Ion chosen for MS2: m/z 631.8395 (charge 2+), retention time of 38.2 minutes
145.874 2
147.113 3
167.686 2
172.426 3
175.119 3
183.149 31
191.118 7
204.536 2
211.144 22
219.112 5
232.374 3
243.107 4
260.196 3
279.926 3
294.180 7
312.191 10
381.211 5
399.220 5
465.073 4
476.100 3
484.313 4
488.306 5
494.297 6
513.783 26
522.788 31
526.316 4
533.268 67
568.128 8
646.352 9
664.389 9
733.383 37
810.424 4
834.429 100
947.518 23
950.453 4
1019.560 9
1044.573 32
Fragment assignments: y1 +R 175.119; y5 533.268; y6 +L 646.352; y7 +S 733.383; y8 +T 834.429; y9 +L 947.518; y10 +P 1044.573; y10++ 522.788; b2 +FA 219.112; y10-H2O++ 513.783; a2 191.118; internal PL-CO 183.149; internal PL 211.144; internal PLT-H2O 294.180; internal PLT 312.191
Best candidate: FAPLTSLPSSSR (0.99)
Calculated mass: 1261.6667 Da | Precursor error: -1.7 ppm | Share of listed intensity explained: 81% | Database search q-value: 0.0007 | Protein: (thale cress) hypothetical protein (At5g18540, A0A178ULJ7) | Protein positions: 23-34 | Precursor neutral mass: 1261.664 Da

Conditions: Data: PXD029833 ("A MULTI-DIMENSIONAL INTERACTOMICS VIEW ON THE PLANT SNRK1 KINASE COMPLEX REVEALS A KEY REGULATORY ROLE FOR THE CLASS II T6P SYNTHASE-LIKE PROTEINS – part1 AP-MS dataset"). Species sampled: Arabidopsis thaliana. The digesting enzyme was trypsin.